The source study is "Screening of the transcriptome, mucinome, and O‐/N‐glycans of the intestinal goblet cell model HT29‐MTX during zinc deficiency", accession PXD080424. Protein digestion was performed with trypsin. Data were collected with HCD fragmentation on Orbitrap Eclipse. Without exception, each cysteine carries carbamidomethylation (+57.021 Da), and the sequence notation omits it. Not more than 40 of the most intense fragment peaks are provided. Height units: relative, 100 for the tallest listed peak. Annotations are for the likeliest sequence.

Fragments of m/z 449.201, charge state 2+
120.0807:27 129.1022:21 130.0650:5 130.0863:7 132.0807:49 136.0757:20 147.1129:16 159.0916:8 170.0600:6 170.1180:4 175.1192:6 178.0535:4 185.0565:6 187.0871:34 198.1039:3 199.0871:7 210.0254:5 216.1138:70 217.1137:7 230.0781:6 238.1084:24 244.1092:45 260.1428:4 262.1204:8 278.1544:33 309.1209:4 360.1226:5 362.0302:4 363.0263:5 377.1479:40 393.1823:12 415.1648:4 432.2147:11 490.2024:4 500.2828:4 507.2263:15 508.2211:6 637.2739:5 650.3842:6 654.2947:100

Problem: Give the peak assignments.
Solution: y1 +K 147.1129, y2 +M 278.1544, y3 +D 393.1823, y4 +N 507.2263, y5 +F 654.2947, b2 +GW 244.1092, y1-H2O 129.1022, y1-NH3 130.0863, y2-H2O 260.1428, y4-NH3 490.2024, y5-NH3 637.2739, a2 216.1138, int(ND) 230.0781, int(FN) 262.1204, int(FND) 377.1479, F immonium 120.0807, W immonium 159.0916

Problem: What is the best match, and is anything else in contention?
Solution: GWFNDMK
Match probability: 0.99